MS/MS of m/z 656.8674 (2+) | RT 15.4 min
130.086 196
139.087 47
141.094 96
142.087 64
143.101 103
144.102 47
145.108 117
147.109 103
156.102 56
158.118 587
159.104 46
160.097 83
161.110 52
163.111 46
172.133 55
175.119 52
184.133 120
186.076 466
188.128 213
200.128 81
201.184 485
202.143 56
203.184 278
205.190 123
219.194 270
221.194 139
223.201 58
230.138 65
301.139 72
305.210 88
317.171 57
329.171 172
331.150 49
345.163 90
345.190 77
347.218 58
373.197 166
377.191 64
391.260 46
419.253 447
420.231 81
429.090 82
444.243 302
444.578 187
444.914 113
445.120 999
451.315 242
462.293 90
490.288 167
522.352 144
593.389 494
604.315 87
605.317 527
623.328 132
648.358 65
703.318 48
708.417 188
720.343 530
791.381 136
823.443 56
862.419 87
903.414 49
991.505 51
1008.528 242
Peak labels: {"y1 +K[iTRAQ8plex]": 451.32, "y2 +A": 522.35, "y3 +A": 593.39, "y4 +N[Deamidated]": 708.42, "y5 +D": 823.44, "b1 +[iTRAQ8plex]-N": 419.25, "b2 +A": 490.29, "b3 +D": 605.32, "b4 +N[Deamidated]": 720.34, "b5 +A": 791.38, "b6 +A": 862.42, "b4-17": 703.32, "a1": 391.26, "a2": 462.29, "precursor-17(2+)": 648.36, "tag ion": 305.21}
Potential peptides:
1. [iTRAQ8plex]-NADN[Deamidated]AAK[iTRAQ8plex], probability 0.99
Mods: an iTRAQ 8-plex tag on the N-terminus, deamidation on N4 and an iTRAQ 8-plex tag on K7
Theoretical neutral mass: 1311.7244 Da
Mass error: -3.2 ppm
Matched intensity: 32%
Backbone bonds with an ion: 6 of 6
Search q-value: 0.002
Residues the ladder does not order: none

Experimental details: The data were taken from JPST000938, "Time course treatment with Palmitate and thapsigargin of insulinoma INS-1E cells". The sample under study is from Rattus rattus. Conditions of this sample: material: INS-1E insulinoma cells; strain: INS-1E. Enzymatic digestion was performed using trypsin. Fragmentation by HCD; spectra measured on LTQ Orbitrap Velos.